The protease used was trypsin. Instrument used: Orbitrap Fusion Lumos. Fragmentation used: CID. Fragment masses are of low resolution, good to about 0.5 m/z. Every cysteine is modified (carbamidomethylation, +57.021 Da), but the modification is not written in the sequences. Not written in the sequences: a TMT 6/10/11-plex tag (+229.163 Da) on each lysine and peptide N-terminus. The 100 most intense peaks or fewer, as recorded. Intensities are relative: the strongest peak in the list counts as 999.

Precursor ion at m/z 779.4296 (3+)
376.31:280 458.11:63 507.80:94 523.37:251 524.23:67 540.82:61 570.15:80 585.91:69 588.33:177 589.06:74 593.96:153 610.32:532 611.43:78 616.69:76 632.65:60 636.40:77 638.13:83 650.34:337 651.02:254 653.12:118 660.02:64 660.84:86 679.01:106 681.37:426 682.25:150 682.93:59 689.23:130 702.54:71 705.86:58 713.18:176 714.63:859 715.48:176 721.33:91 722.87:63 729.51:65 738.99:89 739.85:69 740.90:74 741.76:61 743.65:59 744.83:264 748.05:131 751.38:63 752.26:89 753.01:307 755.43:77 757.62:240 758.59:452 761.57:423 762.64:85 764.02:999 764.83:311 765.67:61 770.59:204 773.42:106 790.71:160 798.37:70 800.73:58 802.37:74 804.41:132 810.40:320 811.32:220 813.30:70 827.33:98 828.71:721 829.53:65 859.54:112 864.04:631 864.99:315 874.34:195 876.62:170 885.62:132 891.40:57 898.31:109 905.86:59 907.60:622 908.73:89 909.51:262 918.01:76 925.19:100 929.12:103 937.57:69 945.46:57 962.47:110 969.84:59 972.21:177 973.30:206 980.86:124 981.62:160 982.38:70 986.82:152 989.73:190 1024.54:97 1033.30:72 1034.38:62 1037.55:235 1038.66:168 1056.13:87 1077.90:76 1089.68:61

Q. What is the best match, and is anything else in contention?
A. SRDPTEVTAIGAVEASFK (prob. 99%)

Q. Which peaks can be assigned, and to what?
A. 764.02 b13^2; 714.63 b12^2; 828.71 b14^2; 864.04 b15^2; 907.60 b16^2; 610.32 y3; 681.37 y4; 650.34 b10^2; 810.40 y5; 376.31 y1; 909.51 y6; 523.37 y2; 1037.55 y8; 588.33 b3; 1038.66 y8 iso1; 593.96 b9^2; 682.25 y4 iso1; 773.42 p-18^3; 679.01 b11^2; 507.80 b7^2; 524.23 y2 iso1

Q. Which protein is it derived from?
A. Pyruvate kinase PKLR (Pklr, P12928), residues 448 to 465.

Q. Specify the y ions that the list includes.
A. y1, y2, y3, y4, y5, y6 and y8.

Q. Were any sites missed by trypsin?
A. After R2; 1 in total.

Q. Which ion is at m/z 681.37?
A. m/z: 681.37 | Ion: y4 | Description: the last 4 residues (ASFK), charge 1+